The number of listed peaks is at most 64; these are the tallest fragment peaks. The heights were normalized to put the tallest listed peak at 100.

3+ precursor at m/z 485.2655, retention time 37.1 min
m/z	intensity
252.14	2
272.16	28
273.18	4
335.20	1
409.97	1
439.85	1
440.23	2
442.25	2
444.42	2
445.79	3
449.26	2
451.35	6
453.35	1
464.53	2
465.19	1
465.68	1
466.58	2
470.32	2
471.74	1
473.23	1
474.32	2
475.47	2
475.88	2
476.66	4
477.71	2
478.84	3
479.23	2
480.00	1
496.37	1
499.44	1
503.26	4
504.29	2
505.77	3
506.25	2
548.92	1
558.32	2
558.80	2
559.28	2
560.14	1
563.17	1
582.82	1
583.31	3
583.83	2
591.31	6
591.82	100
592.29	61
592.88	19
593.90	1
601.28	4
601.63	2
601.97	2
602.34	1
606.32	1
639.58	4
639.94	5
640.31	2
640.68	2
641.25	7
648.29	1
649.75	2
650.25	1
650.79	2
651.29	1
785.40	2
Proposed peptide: (tmtpro)-HNLGGNLGDPR
Reliability: 80%
Close rivals: other 20%
Ion assignments:
252.14	2	?
272.16	28	y2
273.18	4	?
335.20	1	?
409.97	1	?
439.85	1	?
440.23	2	?
442.25	2	?
444.42	2	?
445.79	3	?
449.26	2	?
451.35	6	?
453.35	1	?
464.53	2	?
465.19	1	?
465.68	1	?
466.58	2	?
470.32	2	?
471.74	1	?
473.23	1	?
474.32	2	?
475.47	2	?
475.88	2	?
476.66	4	?
477.71	2	?
478.84	3	?
479.23	2	?
480.00	1	?
496.37	1	?
499.44	1	?
503.26	4	?
504.29	2	?
505.77	3	b7(2+)
506.25	2	?
548.92	1	?
558.32	2	?
558.80	2	?
559.28	2	?
560.14	1	?
563.17	1	?
582.82	1	?
583.31	3	?
583.83	2	?
591.31	6	?
591.82	100	b9(2+)
592.29	61	?
592.88	19	?
593.90	1	?
601.28	4	?
601.63	2	?
601.97	2	?
602.34	1	?
606.32	1	?
639.58	4	?
639.94	5	?
640.31	2	b10(2+)
640.68	2	?
641.25	7	?
648.29	1	?
649.75	2	?
650.25	1	?
650.79	2	?
651.29	1	?
785.40	2	?

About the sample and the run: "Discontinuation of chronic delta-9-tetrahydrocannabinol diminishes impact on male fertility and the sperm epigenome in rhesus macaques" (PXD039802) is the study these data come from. The sample analysed here came from Macaca mulatta. Sample details: run type: fraction series; material: seminal fluid; mixed conditions: pre-THC, moderate THC, heavy THC and post-discontinuation samples plus pooled reference. Digest: trypsin. Instrument of acquisition: Orbitrap Fusion. MS2 resolution: low (0.5 m/z tolerance).